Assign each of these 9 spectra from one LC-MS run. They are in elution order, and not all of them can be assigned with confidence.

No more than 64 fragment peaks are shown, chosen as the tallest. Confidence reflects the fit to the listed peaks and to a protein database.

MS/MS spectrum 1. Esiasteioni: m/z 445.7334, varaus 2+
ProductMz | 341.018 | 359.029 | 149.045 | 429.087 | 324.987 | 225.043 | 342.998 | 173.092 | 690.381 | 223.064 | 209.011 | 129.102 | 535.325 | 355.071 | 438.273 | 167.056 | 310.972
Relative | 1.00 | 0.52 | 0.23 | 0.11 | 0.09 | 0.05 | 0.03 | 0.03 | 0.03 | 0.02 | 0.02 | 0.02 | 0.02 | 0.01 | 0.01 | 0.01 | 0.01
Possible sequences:
1. AESGATKNL (60%)
2. something else (40%)
Ions assigned: {"173.092": "a2", "690.381": "y7"}

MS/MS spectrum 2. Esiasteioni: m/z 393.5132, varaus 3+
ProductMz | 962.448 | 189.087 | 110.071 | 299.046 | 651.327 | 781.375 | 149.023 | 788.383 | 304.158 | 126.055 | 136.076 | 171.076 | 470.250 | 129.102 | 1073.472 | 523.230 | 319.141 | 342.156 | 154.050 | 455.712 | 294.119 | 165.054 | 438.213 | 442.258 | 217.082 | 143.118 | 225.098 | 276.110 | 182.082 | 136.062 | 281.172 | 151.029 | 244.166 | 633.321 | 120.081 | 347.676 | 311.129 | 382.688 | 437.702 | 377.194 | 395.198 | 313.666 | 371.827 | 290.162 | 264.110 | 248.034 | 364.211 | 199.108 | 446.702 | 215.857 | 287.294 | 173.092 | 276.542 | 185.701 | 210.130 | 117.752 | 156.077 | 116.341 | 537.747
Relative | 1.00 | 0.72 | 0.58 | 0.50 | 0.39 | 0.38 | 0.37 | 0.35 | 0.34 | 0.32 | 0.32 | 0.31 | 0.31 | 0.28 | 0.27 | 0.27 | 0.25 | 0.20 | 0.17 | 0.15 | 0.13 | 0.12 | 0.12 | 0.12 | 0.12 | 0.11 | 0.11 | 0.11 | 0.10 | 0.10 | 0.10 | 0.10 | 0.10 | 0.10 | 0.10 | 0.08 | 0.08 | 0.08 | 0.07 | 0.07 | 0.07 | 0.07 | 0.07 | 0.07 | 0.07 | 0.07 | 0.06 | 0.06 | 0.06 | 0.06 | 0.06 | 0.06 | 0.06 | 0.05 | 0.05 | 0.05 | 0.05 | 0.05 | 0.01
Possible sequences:
1. SESSHKGFHY (99%)
PTMs: none | Calculated mass: 1177.5152 Da | Share of listed intensity explained: 49%
Ions assigned: {"962.448": "y8", "189.087": "a2", "110.071": "imm(H)", "651.327": "y5", "788.383": "y6", "136.076": "imm(Y)", "470.250": "internal HKGF", "1073.472": "y9-H2O", "523.230": "y4", "319.141": "y2", "342.156": "internal GFH", "438.213": "y7^2", "217.082": "b2", "225.098": "internal SH", "182.082": "y1", "120.081": "imm(F)"}

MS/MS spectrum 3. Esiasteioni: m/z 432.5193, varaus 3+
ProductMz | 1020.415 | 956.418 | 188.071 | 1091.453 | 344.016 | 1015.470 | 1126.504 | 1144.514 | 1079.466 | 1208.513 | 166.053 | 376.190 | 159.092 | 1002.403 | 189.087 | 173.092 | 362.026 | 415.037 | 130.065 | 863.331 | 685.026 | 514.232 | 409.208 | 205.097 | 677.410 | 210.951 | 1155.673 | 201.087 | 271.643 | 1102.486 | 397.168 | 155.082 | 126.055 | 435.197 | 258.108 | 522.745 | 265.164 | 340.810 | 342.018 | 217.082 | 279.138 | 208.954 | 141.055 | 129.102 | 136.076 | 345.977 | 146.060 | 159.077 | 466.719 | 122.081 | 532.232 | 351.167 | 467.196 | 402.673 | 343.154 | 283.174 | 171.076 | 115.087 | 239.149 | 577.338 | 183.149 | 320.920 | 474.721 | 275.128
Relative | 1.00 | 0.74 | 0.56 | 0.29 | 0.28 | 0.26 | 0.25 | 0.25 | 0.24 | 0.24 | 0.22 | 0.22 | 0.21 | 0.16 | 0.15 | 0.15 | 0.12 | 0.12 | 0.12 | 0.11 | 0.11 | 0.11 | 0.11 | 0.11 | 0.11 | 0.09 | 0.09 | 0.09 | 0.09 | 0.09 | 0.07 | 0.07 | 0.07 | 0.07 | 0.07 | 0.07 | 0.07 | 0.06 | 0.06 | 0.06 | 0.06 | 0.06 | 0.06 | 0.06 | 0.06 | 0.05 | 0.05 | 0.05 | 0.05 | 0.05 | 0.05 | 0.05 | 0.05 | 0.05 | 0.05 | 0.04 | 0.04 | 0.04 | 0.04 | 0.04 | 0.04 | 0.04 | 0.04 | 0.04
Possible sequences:
1. SEM[Oxidation]DRRNDAW (98%)
PTMs: oxidation on M3 | Calculated mass: 1294.5360 Da | Share of listed intensity explained: 45%
Ions assigned: {"1020.415": "b8", "956.418": "b8-CH4SO", "1091.453": "b9", "1015.470": "y8-CH4SO", "1144.514": "y9-CH4SO", "1079.466": "y8", "1208.513": "y9", "159.092": "imm(W)", "1002.403": "b8-H2O", "189.087": "a2", "409.208": "y6^2", "205.097": "y1", "217.082": "b2", "466.719": "y7^2"}

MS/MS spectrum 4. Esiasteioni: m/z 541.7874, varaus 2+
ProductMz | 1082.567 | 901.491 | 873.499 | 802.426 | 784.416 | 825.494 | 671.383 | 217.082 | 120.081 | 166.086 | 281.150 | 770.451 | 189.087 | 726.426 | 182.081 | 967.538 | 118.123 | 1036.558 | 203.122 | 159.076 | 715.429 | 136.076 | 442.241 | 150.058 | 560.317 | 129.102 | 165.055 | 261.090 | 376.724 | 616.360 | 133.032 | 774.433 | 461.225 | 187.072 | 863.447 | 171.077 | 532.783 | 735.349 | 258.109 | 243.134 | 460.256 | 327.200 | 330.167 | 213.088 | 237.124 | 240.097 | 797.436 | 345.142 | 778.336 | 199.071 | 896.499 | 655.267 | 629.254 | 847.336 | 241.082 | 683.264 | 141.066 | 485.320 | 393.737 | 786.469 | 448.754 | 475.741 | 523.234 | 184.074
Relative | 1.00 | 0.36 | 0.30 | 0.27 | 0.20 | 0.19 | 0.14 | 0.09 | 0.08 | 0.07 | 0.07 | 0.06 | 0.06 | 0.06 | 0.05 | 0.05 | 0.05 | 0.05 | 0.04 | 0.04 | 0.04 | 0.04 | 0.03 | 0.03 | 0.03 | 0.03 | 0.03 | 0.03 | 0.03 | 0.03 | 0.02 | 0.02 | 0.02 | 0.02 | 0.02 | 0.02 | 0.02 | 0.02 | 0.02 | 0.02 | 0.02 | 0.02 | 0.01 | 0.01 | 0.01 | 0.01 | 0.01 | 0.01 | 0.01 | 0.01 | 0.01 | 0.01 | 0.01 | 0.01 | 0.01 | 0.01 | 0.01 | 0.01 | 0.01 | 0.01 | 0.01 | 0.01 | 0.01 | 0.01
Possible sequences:
1. DAVRTKMVY (99%)
PTMs: none | Calculated mass: 1081.5590 Da | Share of listed intensity explained: 66%
Ions assigned: {"1082.567": "precursor", "901.491": "b8", "873.499": "a8", "802.426": "b7", "784.416": "b7-H2O", "671.383": "b6", "281.150": "y2", "182.081": "y1", "967.538": "y8", "159.076": "a2", "136.076": "imm(Y)", "442.241": "b4", "774.433": "a7", "187.072": "b2", "532.783": "precursor-H2O^2", "460.256": "internal TKMV", "797.436": "y6", "896.499": "y7", "485.320": "internal VRTK", "448.754": "y7^2"}

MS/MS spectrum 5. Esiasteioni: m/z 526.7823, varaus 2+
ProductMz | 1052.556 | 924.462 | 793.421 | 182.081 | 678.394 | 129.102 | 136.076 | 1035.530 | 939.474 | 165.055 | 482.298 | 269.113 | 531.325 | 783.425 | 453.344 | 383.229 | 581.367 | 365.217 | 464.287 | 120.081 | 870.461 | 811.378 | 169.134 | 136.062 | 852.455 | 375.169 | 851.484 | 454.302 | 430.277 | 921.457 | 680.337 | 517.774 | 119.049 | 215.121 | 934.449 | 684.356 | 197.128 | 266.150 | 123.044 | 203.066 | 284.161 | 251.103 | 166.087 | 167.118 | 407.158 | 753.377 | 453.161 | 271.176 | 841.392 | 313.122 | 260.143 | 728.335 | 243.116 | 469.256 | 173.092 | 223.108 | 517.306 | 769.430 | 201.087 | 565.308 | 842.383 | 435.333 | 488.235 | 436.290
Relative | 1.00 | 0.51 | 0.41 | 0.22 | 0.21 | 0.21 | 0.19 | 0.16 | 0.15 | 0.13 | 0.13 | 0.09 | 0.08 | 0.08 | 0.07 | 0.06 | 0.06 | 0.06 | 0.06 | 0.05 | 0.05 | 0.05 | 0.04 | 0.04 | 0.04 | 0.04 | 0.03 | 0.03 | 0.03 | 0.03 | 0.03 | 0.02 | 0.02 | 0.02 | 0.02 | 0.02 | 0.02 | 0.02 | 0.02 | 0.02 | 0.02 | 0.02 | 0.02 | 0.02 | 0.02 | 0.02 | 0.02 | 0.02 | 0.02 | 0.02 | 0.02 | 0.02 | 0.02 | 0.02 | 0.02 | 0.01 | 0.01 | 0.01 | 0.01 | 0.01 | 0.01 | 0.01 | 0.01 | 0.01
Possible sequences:
1. KMDFTAARL (99%)
PTMs: none | Calculated mass: 1051.5485 Da | Share of listed intensity explained: 49%
Ions assigned: {"1052.556": "precursor", "924.462": "y8", "793.421": "y7", "678.394": "y6", "531.325": "y5", "120.081": "imm(F)", "375.169": "b3", "430.277": "y4", "921.457": "b8", "517.774": "precursor-H2O^2", "271.176": "y2-NH3", "260.143": "b2", "243.116": "b2-NH3"}
Likely co-fragmented peptide: VPVSVVSDSY (2+), giving y1 182.081, b2 197.128, y2 269.113, b4 383.229, b5 482.298, b6 581.367, b8 783.425, b9 870.461

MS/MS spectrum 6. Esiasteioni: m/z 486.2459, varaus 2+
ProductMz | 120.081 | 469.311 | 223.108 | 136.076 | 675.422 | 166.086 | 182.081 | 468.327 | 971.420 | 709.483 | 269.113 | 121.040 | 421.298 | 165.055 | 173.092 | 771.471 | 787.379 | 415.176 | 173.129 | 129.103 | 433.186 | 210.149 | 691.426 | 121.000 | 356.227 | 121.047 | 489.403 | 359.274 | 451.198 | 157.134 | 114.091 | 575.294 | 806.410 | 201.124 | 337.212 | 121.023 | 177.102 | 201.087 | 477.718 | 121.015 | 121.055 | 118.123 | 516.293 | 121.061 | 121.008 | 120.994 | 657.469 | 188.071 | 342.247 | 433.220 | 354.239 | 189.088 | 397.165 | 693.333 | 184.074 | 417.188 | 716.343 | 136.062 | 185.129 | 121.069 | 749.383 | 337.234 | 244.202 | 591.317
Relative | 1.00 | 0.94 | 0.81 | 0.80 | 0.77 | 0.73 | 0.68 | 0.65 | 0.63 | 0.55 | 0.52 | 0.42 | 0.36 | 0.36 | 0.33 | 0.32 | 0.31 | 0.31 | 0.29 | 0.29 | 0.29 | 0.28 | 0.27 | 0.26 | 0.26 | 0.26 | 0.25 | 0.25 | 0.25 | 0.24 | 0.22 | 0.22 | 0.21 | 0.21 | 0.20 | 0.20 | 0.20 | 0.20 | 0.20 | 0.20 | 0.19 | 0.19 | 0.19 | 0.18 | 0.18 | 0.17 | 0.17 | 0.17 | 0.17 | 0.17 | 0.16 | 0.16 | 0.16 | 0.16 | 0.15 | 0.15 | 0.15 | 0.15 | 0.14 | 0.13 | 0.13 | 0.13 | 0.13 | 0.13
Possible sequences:
1. KESFVSAGF (85%)
2. something else (15%)
PTMs: none | Calculated mass: 970.4760 Da | Share of listed intensity explained: 15%
Ions assigned: {"120.081": "imm(F)", "223.108": "y2", "166.086": "y1", "806.410": "b8", "749.383": "b7", "591.317": "b5"}

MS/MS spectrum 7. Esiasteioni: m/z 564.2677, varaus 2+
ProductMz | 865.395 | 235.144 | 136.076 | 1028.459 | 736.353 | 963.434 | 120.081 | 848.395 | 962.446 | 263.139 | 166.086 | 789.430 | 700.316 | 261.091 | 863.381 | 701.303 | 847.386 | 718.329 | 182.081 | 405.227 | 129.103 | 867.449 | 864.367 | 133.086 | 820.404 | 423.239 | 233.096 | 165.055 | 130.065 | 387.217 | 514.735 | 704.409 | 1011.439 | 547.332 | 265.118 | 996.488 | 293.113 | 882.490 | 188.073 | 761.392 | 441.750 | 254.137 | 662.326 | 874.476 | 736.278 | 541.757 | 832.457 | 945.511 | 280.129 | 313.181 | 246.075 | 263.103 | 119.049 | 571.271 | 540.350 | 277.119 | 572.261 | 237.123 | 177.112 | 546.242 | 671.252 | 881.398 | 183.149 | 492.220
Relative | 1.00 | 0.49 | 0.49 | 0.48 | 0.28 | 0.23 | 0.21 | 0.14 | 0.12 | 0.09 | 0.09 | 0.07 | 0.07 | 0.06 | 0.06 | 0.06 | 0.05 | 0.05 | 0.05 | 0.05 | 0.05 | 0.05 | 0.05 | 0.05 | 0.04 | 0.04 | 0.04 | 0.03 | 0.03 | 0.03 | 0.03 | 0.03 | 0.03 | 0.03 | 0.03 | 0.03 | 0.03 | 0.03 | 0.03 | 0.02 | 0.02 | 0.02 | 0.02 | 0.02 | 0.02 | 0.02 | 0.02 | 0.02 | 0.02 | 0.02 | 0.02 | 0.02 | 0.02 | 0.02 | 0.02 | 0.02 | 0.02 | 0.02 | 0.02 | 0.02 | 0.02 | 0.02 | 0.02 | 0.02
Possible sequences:
1. VYEGRGWNF (99%)
PTMs: none | Calculated mass: 1126.5196 Da | Share of listed intensity explained: 65%
Ions assigned: {"865.395": "y7", "235.144": "a2", "136.076": "imm(Y)", "1028.459": "y8", "736.353": "y6", "120.081": "imm(F)", "962.446": "b8", "263.139": "b2", "166.086": "y1", "847.386": "y7-H2O", "514.735": "y8^2", "1011.439": "y8-NH3", "265.118": "internal YE-CO", "293.113": "internal YE", "662.326": "b6", "280.129": "y2", "263.103": "y2-NH3"}

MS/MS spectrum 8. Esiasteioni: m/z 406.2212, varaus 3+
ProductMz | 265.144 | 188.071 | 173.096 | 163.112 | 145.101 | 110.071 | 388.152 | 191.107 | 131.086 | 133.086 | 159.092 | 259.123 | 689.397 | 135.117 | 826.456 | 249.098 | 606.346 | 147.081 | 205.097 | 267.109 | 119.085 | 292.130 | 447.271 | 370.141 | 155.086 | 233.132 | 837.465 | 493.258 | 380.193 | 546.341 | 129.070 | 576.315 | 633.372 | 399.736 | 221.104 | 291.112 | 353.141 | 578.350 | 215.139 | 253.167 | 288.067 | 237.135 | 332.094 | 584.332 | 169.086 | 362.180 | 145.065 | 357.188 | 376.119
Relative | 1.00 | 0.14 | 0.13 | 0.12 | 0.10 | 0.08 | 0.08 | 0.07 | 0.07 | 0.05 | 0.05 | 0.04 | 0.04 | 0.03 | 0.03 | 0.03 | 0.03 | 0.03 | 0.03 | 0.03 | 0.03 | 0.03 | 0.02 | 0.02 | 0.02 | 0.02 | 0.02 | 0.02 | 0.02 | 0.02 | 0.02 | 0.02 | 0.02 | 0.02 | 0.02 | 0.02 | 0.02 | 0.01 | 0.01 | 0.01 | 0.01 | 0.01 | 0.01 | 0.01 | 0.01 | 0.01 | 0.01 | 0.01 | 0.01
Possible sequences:
1. LEHPVLHVSW (90%)
PTMs: none | Calculated mass: 1215.6400 Da | Share of listed intensity explained: 13%
Ions assigned: {"110.071": "imm(H)", "159.092": "imm(W)", "689.397": "b6", "826.456": "b7", "205.097": "y1", "292.130": "y2", "837.465": "y7", "380.193": "b3", "576.315": "b5", "215.139": "a2", "362.180": "b3-H2O"}

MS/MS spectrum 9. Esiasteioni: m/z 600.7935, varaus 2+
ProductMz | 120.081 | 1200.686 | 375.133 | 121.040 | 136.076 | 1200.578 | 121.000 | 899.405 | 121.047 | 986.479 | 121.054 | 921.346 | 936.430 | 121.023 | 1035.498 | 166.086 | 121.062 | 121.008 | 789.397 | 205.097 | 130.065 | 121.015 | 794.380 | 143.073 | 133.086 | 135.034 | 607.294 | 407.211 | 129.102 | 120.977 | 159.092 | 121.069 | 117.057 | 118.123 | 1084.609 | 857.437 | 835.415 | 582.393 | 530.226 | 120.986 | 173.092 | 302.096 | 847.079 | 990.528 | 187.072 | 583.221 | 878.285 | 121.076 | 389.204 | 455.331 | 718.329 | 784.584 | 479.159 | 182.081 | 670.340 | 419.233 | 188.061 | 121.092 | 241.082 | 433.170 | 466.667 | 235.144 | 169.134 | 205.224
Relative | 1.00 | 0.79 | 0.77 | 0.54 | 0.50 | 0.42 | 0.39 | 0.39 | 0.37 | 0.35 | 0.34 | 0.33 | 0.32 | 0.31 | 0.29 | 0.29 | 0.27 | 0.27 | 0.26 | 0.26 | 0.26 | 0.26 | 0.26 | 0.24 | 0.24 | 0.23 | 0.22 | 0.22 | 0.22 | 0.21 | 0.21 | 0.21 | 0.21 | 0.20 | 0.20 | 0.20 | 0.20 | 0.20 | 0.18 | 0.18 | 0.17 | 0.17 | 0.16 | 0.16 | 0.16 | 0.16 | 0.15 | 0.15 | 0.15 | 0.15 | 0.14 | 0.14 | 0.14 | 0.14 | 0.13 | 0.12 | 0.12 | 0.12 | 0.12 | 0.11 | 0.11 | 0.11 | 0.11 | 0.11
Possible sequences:
1. KFMPVEGM[Oxidation]VF (90%)
PTMs: oxidation on M8 | Calculated mass: 1199.5719 Da | Share of listed intensity explained: 20%
Ions assigned: {"120.081": "imm(F)", "1200.578": "precursor", "936.430": "b8", "1035.498": "b9", "166.086": "y1", "789.397": "b7", "794.380": "y7", "407.211": "b3", "389.204": "b3-H2O"}

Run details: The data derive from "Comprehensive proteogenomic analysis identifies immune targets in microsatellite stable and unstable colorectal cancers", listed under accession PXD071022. Biological source: Homo sapiens. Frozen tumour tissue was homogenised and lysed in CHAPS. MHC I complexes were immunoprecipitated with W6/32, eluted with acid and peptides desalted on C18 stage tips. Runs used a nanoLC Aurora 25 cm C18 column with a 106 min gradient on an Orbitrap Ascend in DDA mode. These are peptides measured without any protease digest. Recorded on Orbitrap Ascend.